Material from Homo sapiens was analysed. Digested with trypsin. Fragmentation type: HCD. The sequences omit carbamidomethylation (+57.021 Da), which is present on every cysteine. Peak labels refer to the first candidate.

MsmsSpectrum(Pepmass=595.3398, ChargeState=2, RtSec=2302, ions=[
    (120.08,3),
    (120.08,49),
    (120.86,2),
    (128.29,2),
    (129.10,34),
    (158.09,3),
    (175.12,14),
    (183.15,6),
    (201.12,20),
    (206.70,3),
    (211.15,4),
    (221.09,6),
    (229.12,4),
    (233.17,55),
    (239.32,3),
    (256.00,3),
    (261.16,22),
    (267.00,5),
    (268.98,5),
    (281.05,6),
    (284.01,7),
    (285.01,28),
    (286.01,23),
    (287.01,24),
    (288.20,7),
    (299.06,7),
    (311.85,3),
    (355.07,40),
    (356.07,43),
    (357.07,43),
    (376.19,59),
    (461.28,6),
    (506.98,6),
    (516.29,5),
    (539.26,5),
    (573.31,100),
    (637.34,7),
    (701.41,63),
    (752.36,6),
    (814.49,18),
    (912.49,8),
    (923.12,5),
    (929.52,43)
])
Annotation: 175.12 is y1, 288.20 is y2, 516.29 is y4, 573.31 is y5, 701.41 is y6, 814.49 is y7, 929.52 is y8, 261.16 is b2, 376.19 is b3, 158.09 is y1-NH3, 912.49 is y8-NH3, 233.17 is a2, 201.12 is int. LD-CO, 229.12 is int. LD, 120.08 is Imm-F
Top hit: FLDLKGNNLR
Certainty: confident, 99%
Alternatives: none close
Modified residues: none; Chemical formula: C53H88N16O15; Monoisotopic mass: 1188.6615 Da; Precursor mass error: +3.0 ppm; Intensity explained: 58%; Cleavages seen: 7 of 9; Organism: Homo sapiens; Neutral mass: 1188.665 Da; Stretches of unproven order: F1-L2